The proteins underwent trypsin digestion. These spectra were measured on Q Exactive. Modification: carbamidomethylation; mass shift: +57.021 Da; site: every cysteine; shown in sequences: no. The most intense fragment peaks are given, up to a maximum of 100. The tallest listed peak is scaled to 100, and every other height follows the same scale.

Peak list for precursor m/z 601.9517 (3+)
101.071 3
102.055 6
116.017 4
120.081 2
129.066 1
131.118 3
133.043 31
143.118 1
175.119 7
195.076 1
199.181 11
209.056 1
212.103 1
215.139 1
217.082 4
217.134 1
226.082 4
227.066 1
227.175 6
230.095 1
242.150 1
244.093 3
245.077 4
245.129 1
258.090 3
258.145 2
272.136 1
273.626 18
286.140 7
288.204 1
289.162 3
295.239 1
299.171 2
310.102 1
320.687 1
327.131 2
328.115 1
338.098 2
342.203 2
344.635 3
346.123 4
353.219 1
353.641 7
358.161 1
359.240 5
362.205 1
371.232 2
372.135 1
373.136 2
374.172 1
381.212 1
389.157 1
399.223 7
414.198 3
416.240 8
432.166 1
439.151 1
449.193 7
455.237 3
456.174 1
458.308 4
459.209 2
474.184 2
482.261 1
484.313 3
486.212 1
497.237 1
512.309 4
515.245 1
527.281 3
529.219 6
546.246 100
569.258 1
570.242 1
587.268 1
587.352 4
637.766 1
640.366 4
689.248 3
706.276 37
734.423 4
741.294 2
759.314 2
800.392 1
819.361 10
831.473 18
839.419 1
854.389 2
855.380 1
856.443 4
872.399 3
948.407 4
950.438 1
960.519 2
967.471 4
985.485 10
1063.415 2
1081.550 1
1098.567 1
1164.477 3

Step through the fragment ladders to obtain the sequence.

Precursor record: m/z 601.9517 | charge 3+ | neutral mass 1802.833 Da.

In the y series, reading runs from the C-terminus and begins at water plus a proton (19.018):
y1 175.119: +156.101 = R
y2 289.162: +114.043 = N
y3 449.193: +160.031 = C(+57.02)
y4 546.246: +97.053 = P
y5 706.276: +160.030 = C(+57.02)
y6 819.361: +113.085 = L/I
y7 948.407: +129.046 = E
y9 1164.477: +216.070 = possibly D + T, or E + S
Beyond the last y ion, up to the whole peptide (MH+): 639.36 = a gap, left open

From a start of one proton (1.007), the b ions read from the N-terminal end:
b2 227.175: +226.168 = possibly L/I + L/I
b3 342.203: +115.028 = D
b4 399.223: +57.020 = G
b5 512.309: +113.086 = L/I
b6 640.366: +128.057 = Q
b8 856.443: +216.077 = possibly D + T, or E + S
b9 985.485: +129.042 = E
b10 1098.567: +113.082 = L/I

Together the steps give [226.168]DGLQ[216.077]ELCPCNR, with each open stretch written as its mass. Leu and Ile weigh the same, so both are written L.

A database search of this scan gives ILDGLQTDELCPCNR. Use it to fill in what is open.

IL accounts for the 226.168 gap (calc. 226.168).
TD accounts for the 216.077 gap (calc. 216.075).
The peptide's calculated mass is 1802.829 Da.

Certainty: 99%
Peak assignments: 175.119: y1; 289.162: y2; 449.193: y3; 546.246: y4; 273.626: y4++; 706.276: y5; 353.641: y5++; 819.361: y6; 948.407: y7; 1164.477: y9; 227.175: b2; 342.203: b3; 399.223: b4; 512.309: b5; 640.366: b6; 856.443: b8; 985.485: b9; 1098.567: b10; 272.136: y2-NH3; 432.166: y3-NH3; 529.219: y4-NH3; 689.248: y5-NH3; 637.766: y10-H2O++; 381.212: b4-H2O; 839.419: b8-NH3; 967.471: b9-H2O; 1081.550: b10-NH3; 199.181: a2; 371.232: a4; 484.313: a5; 217.082: internal TD; 227.066: internal DE-H2O; 230.095: internal CP-CO; 242.150: internal LQ; 245.077: internal DE; 258.090: internal CP; 286.140: internal LDG; 299.171: internal GLQ; 328.115: internal TDE-H2O; 346.123: internal TDE; 358.161: internal DEL; 372.135: internal PCN; 414.198: internal DGLQ; 459.209: internal TDEL; 474.184: internal QTDE; 101.071: Imm-Q; 102.055: Imm-E; 133.043: Imm-C(cam)